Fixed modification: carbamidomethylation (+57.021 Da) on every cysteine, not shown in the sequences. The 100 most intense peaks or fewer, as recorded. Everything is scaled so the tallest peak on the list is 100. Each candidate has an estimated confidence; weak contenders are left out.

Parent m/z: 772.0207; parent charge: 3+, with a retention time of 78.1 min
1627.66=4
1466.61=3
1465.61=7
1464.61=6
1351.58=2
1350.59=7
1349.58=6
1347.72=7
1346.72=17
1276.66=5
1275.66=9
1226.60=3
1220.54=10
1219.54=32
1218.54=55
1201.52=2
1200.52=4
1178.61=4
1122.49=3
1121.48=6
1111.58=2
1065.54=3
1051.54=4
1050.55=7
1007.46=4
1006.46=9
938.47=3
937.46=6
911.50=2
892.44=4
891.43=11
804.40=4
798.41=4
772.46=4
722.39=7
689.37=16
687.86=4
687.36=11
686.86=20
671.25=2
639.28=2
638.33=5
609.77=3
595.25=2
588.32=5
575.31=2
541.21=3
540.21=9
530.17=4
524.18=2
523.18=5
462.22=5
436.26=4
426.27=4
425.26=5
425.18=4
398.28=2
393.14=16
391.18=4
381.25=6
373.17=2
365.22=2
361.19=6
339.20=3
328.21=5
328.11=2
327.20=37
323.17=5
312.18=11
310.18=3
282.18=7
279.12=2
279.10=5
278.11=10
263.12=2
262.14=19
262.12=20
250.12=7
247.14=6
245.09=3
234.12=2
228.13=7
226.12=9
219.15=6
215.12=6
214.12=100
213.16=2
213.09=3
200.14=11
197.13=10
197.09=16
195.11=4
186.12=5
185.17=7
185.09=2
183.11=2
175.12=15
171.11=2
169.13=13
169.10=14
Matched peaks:
m/z 175.12: y1 +R
m/z 312.18: y2 +H
m/z 425.26: y3 +L
m/z 588.32: y4 +Y
m/z 689.37: y5 +T
m/z 804.40: y6 +D
m/z 891.43: y7 +S
m/z 1006.46: y8 +D
m/z 1121.48: y9 +D
m/z 1218.54: y10 +P
m/z 609.77: y10++
m/z 1349.58: y11 +M
m/z 1464.61: y12 +D
m/z 1627.66: y13 +Y
m/z 214.12: b2 +VN
m/z 327.20: b3 +I
m/z 1200.52: y10-H2O
m/z 197.09: b2-NH3
m/z 310.18: b3-NH3
m/z 186.12: a2
m/z 185.09: int. PD-CO
m/z 185.17: int. IV-CO
m/z 200.14: int. NI-CO
m/z 213.09: int. PD
m/z 213.16: int. IV
m/z 219.15: int. VF-CO
m/z 228.13: int. NI
m/z 234.12: int. FN-CO
m/z 247.14: int. VF
m/z 250.12: int. NY-CO
m/z 262.12: int. FN
m/z 278.11: int. NY
m/z 279.10: int. YD
m/z 328.11: int. PDD
m/z 361.19: int. VFN
m/z 393.14: int. NYD
m/z 425.18: int. FNY
m/z 524.18: int. NYDM
m/z 530.17: int. PDDSD
m/z 540.21: int. FNYD
m/z 215.12: b2 iso1
m/z 263.12: int. FN iso1
m/z 279.12: int. NY iso1
m/z 328.21: b3 iso1
m/z 541.21: int. FNYD iso1
m/z 892.44: y7 iso1
m/z 1007.46: y8 iso1
m/z 1122.49: y9 iso1
m/z 1201.52: y10-H2O iso1
m/z 1219.54: y10 iso1
m/z 1220.54: y10 iso2
m/z 1350.59: y11 iso1
m/z 1351.58: y11 iso2
m/z 1465.61: y12 iso1
m/z 1466.61: y12 iso2
Proposed sequence: VNIVFNYDMPDDSDTYLHR [0.99]
Modifications: none | Theoretical neutral mass: 2313.0372 Da | Precursor error: +1.3 ppm | Explained intensity: 68% | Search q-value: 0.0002 | Measured neutral mass: 2313.040 Da | Order not shown by the fragments: V1-N2, V4-N6

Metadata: Peptides were generated by digestion with trypsin. Mass spectrometer used: Q Exactive.